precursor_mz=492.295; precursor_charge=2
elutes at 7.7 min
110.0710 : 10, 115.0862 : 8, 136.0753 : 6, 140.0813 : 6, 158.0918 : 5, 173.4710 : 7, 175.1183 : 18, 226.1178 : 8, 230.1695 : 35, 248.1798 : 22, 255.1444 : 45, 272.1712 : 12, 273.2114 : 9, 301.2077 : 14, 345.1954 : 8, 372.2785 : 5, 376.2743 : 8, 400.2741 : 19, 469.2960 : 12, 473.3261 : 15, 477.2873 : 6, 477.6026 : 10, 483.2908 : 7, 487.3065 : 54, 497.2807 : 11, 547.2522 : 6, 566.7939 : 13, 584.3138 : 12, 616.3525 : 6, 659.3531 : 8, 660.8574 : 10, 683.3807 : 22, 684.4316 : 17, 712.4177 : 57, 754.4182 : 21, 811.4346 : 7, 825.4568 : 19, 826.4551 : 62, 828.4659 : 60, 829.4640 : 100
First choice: [TMT6plex]-AVSPQPR
Confidence in the match: firm, 98%
Formula: C40[13C]4H75N12[15N]O12; Matched intensity: 43%; Cleavages seen: 5 of 6; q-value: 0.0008; Protein match: Uncharacterized protein (CTHT_0014030, G0S1L5); Order not shown by the fragments: P4-Q5
Assigned peaks:
110.0710 : 10 <none>, 115.0862 : 8 <none>, 136.0753 : 6 <none>, 140.0813 : 6 <none>, 158.0918 : 5 <y(1)-17>, 173.4710 : 7 <none>, 175.1183 : 18 <y(1)>, 226.1178 : 8 <none>, 230.1695 : 35 <cleaved tag>, 248.1798 : 22 <none>, 255.1444 : 45 <y(2)-17>, 272.1712 : 12 <y(2)>, 273.2114 : 9 <a(1)>, 301.2077 : 14 <b(1)>, 345.1954 : 8 <none>, 372.2785 : 5 <a(2)>, 376.2743 : 8 <none>, 400.2741 : 19 <b(2)>, 469.2960 : 12 <b(3)-18>, 473.3261 : 15 <none>, 477.2873 : 6 <none>, 477.6026 : 10 <none>, 483.2908 : 7 <precursor-18^2+>, 487.3065 : 54 <b(3)>, 497.2807 : 11 <y(4)>, 547.2522 : 6 <none>, 566.7939 : 13 <none>, 584.3138 : 12 <y(5)>, 616.3525 : 6 <none>, 659.3531 : 8 <none>, 660.8574 : 10 <none>, 683.3807 : 22 <y(6)>, 684.4316 : 17 <none>, 712.4177 : 57 <b(5)>, 754.4182 : 21 <none>, 811.4346 : 7 <none>, 825.4568 : 19 <none>, 826.4551 : 62 <none>, 828.4659 : 60 <none>, 829.4640 : 100 <none>

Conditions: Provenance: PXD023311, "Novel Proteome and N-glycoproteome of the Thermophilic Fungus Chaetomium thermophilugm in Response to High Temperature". The sample comes from Thermochaetoides thermophila. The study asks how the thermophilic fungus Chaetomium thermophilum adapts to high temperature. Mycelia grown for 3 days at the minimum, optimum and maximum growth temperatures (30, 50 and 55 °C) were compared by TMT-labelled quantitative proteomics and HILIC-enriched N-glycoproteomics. Recorded for this sample: strain: CGMCC 3.17990; material: mycelium; medium: CCM medium; time: 3 days growth; temperature: 30, 50 and 55 °C mixed in one TMT set; fraction: 12. Digestion: trypsin. Mass spectrometer: Q Exactive Plus. Fragmentation method: HCD.